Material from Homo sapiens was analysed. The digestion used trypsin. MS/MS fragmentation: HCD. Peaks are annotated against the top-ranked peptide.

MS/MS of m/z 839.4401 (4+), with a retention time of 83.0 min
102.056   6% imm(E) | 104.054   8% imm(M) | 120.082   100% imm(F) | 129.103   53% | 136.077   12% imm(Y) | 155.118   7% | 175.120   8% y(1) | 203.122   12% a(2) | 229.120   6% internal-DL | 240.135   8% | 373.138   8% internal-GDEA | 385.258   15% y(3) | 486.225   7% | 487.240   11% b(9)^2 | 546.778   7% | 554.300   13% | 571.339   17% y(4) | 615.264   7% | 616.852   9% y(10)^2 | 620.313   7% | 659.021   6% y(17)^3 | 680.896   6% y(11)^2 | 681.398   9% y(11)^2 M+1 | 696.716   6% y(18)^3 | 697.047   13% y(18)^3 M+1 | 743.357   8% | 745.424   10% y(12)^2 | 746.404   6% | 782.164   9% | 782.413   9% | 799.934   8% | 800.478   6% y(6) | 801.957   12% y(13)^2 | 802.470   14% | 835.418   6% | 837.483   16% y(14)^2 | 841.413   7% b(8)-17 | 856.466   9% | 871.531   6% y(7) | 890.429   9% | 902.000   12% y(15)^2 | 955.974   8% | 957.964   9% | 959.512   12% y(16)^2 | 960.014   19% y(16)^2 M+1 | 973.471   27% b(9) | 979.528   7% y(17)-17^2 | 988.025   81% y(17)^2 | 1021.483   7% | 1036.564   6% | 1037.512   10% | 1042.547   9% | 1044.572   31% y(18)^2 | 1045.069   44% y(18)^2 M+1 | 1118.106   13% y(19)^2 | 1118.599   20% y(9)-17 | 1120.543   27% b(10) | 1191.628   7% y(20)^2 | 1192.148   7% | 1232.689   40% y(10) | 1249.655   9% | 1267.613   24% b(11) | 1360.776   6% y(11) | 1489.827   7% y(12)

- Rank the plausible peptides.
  {"VMKGVDDLDFFIGDEAIEKPTYATKWPIR": "99%"}

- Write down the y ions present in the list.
  y1, y3, y4, y6, y7, y10, y11, y12, y13, y14, y15, y16, y17, y18, y19 and y20.